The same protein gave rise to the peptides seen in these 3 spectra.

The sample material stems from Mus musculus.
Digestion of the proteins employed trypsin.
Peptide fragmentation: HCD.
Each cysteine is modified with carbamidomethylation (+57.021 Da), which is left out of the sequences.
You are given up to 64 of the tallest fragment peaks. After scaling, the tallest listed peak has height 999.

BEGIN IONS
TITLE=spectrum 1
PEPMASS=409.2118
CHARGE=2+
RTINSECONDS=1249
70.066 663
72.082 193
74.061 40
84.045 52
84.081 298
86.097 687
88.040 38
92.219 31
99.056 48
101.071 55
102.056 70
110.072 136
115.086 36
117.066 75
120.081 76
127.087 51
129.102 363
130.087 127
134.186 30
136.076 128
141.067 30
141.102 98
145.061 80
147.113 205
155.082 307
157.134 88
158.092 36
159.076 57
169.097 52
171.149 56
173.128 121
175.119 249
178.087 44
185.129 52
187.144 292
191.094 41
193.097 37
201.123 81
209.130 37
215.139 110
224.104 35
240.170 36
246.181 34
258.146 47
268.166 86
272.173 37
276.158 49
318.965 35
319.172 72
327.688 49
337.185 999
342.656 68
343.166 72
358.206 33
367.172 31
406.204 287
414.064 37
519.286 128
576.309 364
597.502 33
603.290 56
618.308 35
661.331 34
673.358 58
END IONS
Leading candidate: GSPGLSSGR
Estimated confidence: 0.99
Fragment annotation: y7 2+ (337.185); imm(L/I) (86.097); imm(P) (70.066); y6 (576.309); internal PG (155.082); y4 (406.204); y1 (175.119); y5 (519.286); internal LS-CO (173.128); internal PGL (268.166); internal LS (201.123); b2 (145.061); a2 (117.066); y3 (319.172); y7 (673.358); internal PG-CO (127.087); internal GLS (258.146); y1-NH3 (158.092); b3-H2O (224.104)

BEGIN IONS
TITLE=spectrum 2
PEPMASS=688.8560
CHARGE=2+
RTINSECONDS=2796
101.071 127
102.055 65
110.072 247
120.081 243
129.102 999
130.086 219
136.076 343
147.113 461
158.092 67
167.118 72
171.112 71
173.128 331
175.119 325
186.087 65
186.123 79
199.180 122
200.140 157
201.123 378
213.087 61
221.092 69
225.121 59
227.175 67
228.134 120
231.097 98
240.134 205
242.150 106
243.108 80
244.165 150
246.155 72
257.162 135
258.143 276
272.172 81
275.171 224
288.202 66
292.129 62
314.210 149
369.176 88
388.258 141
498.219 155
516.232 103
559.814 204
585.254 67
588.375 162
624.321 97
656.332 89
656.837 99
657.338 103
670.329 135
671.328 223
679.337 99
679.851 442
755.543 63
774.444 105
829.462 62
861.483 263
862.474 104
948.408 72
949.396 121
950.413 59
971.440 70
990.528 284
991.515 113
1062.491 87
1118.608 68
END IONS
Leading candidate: EEKESWSLLQK
Estimated confidence: 0.99
Fragment annotation: y1-H2O (129.102); y1 (147.113); precursor-H2O 2+ (679.851); y8 (990.528); y2-NH3 (258.143); y7 (861.483); y2 (275.171); y1-NH3 (130.086); y9 2+ (559.814); y5 (588.375); b4-H2O (498.219); internal SLL (314.210); y3 (388.258); y2-H2O (257.162); imm(Q) (101.071); y6 (774.444); b4 (516.232); a2 (231.097); b3-H2O (369.176); b8-H2O (971.440); y9 (1118.608); b5-H2O (585.254); a1 (102.055)

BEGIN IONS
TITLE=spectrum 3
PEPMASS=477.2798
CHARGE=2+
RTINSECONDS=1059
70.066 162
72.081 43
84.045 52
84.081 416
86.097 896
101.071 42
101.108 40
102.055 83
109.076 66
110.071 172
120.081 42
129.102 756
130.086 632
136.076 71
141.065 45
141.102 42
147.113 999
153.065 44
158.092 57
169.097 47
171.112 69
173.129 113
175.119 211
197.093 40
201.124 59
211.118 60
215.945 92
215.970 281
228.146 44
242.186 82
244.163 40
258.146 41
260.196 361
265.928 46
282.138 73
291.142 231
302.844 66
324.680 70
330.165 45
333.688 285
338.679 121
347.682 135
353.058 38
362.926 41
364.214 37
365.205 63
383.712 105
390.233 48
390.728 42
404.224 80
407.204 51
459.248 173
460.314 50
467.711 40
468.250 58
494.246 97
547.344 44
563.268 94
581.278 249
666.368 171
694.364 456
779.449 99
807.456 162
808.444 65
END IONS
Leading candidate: ARHESIIK
Estimated confidence: 0.98
Fragment annotation: y1 (147.113); imm(L/I) (86.097); y1-H2O (129.102); y1-NH3 (130.086); b6 (694.364); imm(K-NH3) (84.081); y2 (260.196); b5 (581.278); b5 2+ (291.142); imm(H) (110.071); a6 (666.368); b7 (807.456); b6 2+ (347.682); b6-H2O 2+ (338.679); internal SI-CO (173.129); a7 (779.449); b4 (494.246); b5-H2O (563.268); imm(E) (102.055); y2-H2O (242.186); b7 2+ (404.224); b5-H2O 2+ (282.138); b3 (365.205); b2-NH3 (211.118); internal SI (201.124); imm(E-H2O) (84.045); y4 (460.314); internal ESI (330.165); b2 (228.146); imm(K) (101.108)

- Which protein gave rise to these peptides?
  E3 ubiquitin-protein ligase TRIM31 (Trim31, Q8R0K2).

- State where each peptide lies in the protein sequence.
  ARHESIIK (280-287), EEKESWSLLQK (314-324), GSPGLSSGR (382-390).

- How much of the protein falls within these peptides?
  28 of 507 residues, which is 6%.